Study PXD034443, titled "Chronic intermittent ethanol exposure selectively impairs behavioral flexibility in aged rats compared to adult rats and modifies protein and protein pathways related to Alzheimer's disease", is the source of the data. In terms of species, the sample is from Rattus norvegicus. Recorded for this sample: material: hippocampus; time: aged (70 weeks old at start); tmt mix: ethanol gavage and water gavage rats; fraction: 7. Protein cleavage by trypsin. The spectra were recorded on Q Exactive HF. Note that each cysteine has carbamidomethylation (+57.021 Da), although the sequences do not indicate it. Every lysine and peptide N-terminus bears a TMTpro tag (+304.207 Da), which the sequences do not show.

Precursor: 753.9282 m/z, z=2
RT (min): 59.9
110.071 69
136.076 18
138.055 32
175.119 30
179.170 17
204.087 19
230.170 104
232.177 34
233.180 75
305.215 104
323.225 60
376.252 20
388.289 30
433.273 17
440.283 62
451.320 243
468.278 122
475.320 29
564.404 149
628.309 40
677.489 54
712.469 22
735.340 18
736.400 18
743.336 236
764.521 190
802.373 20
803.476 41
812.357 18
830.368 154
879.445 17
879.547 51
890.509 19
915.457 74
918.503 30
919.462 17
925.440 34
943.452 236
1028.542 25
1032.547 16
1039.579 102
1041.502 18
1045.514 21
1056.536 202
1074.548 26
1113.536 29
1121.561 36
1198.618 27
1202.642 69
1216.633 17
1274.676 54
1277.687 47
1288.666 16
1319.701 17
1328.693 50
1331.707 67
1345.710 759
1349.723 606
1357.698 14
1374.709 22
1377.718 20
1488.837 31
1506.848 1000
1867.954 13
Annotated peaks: 136.076 -> immonium Y, 305.215 -> whole tag, 451.320 -> y1, 468.278 -> b1, 564.404 -> y2, 628.309 -> b2, 677.489 -> y3, 743.336 -> b3, 764.521 -> y4, 802.373 -> a4, 812.357 -> b4-H2O, 830.368 -> b4, 879.547 -> y5, 915.457 -> a5, 925.440 -> b5-H2O, 943.452 -> b5, 1028.542 -> a6, 1039.579 -> y6, 1056.536 -> b6, 1506.848 -> p
Sequences that fit:
1. YCDSLLK: 0.99
Modifications: only the fixed ones; Formula: C55[13C]14H113N11[15N]4O19S; Monoisotopic mass: 1505.8409 Da; Mass error: +0.6 ppm; Matched intensity: 53%; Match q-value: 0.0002; Protein: Cullin-1 (Cul1, A0A8I5Y0H0); Observed mass: 1505.842 Da; Order not fixed by the main ion series: none